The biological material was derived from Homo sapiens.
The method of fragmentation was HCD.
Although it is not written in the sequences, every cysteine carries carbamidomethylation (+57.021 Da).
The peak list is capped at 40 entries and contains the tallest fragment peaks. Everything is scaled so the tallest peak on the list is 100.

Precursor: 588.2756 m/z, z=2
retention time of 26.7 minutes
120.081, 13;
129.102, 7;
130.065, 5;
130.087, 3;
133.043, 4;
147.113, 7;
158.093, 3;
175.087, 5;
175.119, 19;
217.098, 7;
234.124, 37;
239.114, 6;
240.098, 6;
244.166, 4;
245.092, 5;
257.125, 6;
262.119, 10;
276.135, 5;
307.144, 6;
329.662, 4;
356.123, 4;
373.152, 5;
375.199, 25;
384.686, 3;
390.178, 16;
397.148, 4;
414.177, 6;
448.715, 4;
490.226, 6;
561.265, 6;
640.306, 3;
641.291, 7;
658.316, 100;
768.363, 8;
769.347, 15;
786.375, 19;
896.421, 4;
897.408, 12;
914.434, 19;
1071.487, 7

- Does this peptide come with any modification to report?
  No.

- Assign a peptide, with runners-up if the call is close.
  NFQQPADAER
Confidence: 99%

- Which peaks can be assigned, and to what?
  {"y1 +R": 175.119, "y3 +AE": 375.199, "y4 +D": 490.226, "y5 +A": 561.265, "y6 +P": 658.316, "y6^2": 329.662, "y7 +Q": 786.375, "y8 +Q": 914.434, "b2 +NF": 262.119, "b3 +Q": 390.178, "y1-NH3": 158.093, "y6-H2O": 640.306, "y6-NH3": 641.291, "y7-H2O": 768.363, "y7-NH3": 769.347, "y7-H2O^2": 384.686, "y8-H2O": 896.421, "y8-NH3": 897.408, "y8-H2O^2": 448.715, "b2-NH3": 245.092, "b3-NH3": 373.152, "a2": 234.124, "internal QQ": 257.125, "internal FQ": 276.135, "immonium F": 120.081}

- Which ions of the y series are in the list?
  y1, y3, y4, y5, y6, y7 and y8.